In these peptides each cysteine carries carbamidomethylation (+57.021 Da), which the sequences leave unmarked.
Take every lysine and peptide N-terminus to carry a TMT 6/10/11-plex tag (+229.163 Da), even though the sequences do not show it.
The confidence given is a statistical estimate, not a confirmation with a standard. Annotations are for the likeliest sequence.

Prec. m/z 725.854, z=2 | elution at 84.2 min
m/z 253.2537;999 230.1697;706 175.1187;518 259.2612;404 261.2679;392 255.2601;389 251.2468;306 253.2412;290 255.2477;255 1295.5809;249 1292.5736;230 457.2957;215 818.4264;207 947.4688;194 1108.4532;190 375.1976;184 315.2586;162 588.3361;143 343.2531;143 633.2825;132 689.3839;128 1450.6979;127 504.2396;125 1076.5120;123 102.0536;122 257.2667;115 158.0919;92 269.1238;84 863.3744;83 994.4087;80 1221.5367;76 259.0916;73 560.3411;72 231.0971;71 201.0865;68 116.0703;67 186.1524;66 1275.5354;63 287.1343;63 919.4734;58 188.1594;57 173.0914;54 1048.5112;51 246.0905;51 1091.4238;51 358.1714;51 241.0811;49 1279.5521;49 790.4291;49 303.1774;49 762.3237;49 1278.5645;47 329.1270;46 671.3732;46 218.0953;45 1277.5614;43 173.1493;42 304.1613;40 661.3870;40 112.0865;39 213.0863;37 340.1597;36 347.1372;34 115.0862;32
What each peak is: 175.12 = y1, 304.16 = y2, 375.20 = y3, 504.24 = y4, 633.28 = y5, 762.32 = y6, 863.37 = y7, 994.41 = y8, 1108.45 = y9, 343.25 = b1, 457.30 = b2, 588.34 = b3, 689.38 = b4, 818.43 = b5, 947.47 = b6, 1076.51 = b7, 158.09 = y1-NH3, 287.13 = y2-NH3, 358.17 = y3-NH3, 1091.42 = y9-NH3, 671.37 = b4-H2O, 315.26 = a1, 560.34 = a3, 661.39 = a4, 790.43 = a5, 919.47 = a6, 1048.51 = a7, 1450.70 = precursor, 329.13 = internal-NMT-H2O, 347.14 = internal-NMT, 102.05 = E immonium, 112.09 = R-NH3 immonium, 230.17 = cleaved tag
Peptide candidates:
  LNMTEEEAER (99%)
Mods: only the fixed ones
Bond coverage: 9 of 9

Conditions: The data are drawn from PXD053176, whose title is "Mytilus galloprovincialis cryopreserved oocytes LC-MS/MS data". The material is from Mytilus galloprovincialis. The sample: material: oocytes; multiplexed conditions: seawater control, DMSO 1.5 M, ethylene glycol 1.5 M, each cryoprotectant with flash freezing or monitored slow freezing; fraction: 1. Proteolysis was carried out with trypsin. Source instrument: LTQ Orbitrap Elite.